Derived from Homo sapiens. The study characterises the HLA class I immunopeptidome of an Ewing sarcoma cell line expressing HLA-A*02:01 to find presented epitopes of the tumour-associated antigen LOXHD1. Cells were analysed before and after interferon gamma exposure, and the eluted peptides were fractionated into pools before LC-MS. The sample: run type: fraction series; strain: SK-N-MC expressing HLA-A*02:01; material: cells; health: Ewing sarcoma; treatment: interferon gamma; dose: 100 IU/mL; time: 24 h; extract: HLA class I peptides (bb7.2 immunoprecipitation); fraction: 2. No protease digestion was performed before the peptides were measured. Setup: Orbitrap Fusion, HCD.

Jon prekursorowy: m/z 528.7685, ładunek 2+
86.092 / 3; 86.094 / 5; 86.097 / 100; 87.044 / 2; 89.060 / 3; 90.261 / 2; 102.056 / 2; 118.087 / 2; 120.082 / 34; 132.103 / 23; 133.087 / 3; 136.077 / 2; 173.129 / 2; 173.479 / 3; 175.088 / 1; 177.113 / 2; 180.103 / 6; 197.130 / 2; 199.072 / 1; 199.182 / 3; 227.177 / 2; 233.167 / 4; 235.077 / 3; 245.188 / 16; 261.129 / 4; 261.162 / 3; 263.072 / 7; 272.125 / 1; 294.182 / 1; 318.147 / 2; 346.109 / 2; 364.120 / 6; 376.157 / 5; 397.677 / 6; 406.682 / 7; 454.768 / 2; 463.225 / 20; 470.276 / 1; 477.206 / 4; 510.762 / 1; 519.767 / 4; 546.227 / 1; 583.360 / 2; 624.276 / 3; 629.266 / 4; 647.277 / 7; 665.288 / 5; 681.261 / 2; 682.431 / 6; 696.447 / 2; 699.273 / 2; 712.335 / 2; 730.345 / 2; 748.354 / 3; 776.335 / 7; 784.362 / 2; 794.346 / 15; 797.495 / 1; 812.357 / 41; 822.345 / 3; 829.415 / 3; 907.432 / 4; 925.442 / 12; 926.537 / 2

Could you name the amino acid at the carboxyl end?
Leucine or isoleucine [L/I].

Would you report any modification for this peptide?
Modified: yes (oxidation on M2).

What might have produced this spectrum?
IM(ox)DTSTFLL
Match confidence: firm

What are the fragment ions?
L/I immonium	86.097
b7	812.357
F immonium	120.082
y1	132.103
y2	245.188
b7-H2O	794.346
b8	925.442
internal M(ox)D	263.072
b6-H2O	647.277
internal M(ox)DT	364.120
b3	376.157
b6	665.288
b8-H2O	907.432
internal FL-CO	233.167
b4	477.206
b2	261.129
parent-H2O++	519.767
internal FL	261.162
b7-CH4SO	748.354
internal M(ox)D-CO	235.077
y2-H2O	227.177
a7	784.362
b2-CH4SO	197.130
internal M(ox)DT-H2O	346.109
b5-H2O	546.227

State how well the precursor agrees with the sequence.
The computed m/z is 528.7677; the error is therefore +1.5 ppm.

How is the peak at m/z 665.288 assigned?
The ion b6 accounts for m/z 665.288: the first 6 residues (IMDTST), charge 1+.

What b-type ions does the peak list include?
b2, b3, b4, b6, b7 and b8.